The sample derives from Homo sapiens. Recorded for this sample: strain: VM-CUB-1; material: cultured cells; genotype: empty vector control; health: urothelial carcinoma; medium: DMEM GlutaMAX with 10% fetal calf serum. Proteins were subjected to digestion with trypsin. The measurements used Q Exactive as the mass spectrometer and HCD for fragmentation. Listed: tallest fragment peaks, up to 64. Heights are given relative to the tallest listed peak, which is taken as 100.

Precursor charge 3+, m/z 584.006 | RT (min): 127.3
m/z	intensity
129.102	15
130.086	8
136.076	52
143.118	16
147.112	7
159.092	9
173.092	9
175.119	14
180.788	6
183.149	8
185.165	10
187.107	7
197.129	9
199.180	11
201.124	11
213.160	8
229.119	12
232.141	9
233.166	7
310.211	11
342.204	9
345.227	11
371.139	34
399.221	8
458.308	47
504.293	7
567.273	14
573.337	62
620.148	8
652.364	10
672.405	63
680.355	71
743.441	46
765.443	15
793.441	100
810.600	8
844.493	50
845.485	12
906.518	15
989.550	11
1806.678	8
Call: C[Pyro-carbamidomethyl]RPAVLLLTAVDLLGR (confidence 0.70)
Observed mass: 1748.996 Da
What each peak is: 173.092 [int(TA)]; 175.119 [y1]; 185.165 [int(VL-28)]; 201.124 [int(DL-28)]; 213.160 [int(VL)]; 229.119 [int(DL)]; 232.141 [y2]; 342.204 [int(DLL)]; 345.227 [y3]; 458.308 [y4]; 504.293 [b9(2+)]; 567.273 [b5]; 573.337 [y5]; 652.364 [a6]; 672.405 [y6]; 680.355 [b6]; 743.441 [y7]; 765.443 [a7]; 793.441 [b7]; 844.493 [y8]; 906.518 [b8]; 989.550 [b9-18]